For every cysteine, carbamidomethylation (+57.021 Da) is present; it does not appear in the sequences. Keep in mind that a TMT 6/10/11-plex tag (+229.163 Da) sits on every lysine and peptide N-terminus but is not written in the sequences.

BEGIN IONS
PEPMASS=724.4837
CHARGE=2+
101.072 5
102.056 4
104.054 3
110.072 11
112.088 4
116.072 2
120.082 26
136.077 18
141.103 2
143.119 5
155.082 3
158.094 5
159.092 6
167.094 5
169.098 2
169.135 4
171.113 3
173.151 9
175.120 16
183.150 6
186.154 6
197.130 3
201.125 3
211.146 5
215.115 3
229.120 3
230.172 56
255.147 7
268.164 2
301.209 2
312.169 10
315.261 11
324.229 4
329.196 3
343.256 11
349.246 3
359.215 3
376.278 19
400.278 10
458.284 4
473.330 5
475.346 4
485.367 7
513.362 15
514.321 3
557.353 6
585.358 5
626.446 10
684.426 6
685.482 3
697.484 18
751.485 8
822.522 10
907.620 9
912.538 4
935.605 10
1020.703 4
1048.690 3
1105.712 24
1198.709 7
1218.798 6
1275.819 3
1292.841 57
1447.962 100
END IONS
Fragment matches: [(112.088, "imm R-NH3"), (158.094, "y1-NH3"), (175.120, "y1"), (230.172, "tag ion"), (255.147, "y2-NH3"), (312.169, "y3-NH3"), (315.261, "a1"), (324.229, "PIL internal"), (329.196, "y3"), (343.256, "b1"), (400.278, "b2"), (485.367, "a3"), (513.362, "b3"), (626.446, "b4"), (697.484, "b5"), (751.485, "y7"), (822.522, "y8"), (907.620, "b7"), (935.605, "y9"), (1020.703, "b8"), (1048.690, "y10"), (1105.712, "y11"), (1447.962, "parent")]
Proposed peptides:
1. LGLIAPILVGPR	high, 99%
Chemical formula: C66[13C]4H123N16[15N]O15
Theoretical neutral mass: 1446.9489 Da
Error: +2.7 ppm
Matched intensity: 56%
Neutral mass: 1446.953 Da

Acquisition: The sample comes from Cupriavidus necator H16. Proteolysis was carried out with trypsin. Tandem mass spectra were obtained on Q Exactive. The software merged each recognised isotope cluster into one peak at charge 1.